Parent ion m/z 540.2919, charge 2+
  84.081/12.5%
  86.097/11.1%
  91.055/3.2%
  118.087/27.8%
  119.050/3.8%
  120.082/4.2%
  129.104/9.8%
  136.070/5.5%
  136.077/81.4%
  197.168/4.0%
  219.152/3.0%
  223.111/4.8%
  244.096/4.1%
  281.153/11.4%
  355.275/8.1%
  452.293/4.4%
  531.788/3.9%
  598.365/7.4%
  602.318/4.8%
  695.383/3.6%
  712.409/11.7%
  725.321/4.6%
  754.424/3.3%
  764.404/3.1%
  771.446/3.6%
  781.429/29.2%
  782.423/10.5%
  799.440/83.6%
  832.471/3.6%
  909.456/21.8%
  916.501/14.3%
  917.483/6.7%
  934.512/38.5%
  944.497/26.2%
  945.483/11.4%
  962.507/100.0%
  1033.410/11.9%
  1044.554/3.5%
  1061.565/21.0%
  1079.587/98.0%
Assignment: KLLNENSYV (secure)
Elemental formula: C48H78N12O16
Precursor mass error: +3.1 ppm
Matched intensity: 80%
Organism: Homo sapiens
Stretches of unproven order: K1-L3, N4-E5
Peak labels:
118.087: y1 +V
281.153: y2 +Y
725.321: y6
355.275: b3 +KLL
598.365: b5 +NE
712.409: b6 +N
799.440: b7 +S
962.507: b8 +Y
452.293: b4-NH3
695.383: b6-NH3
781.429: b7-H2O
944.497: b8-H2O
945.483: b8-NH3
771.446: a7
934.512: a8
531.788: p-NH3(2+)
1079.587: p
244.096: int NE
84.081: imm(K-NH3)
86.097: imm(L/I)
136.077: imm(Y)

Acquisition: Sample source (organism): Homo sapiens. Sample details: run type: fraction series; strain: SK-N-MC expressing HLA-A*02:01; material: cells; health: Ewing sarcoma; treatment: untreated; extract: HLA class I peptides (bb7.2 immunoprecipitation); fraction: 7. The peptides were not produced by a protease digestion step. The mass spectrometer used for acquisition was Orbitrap Fusion.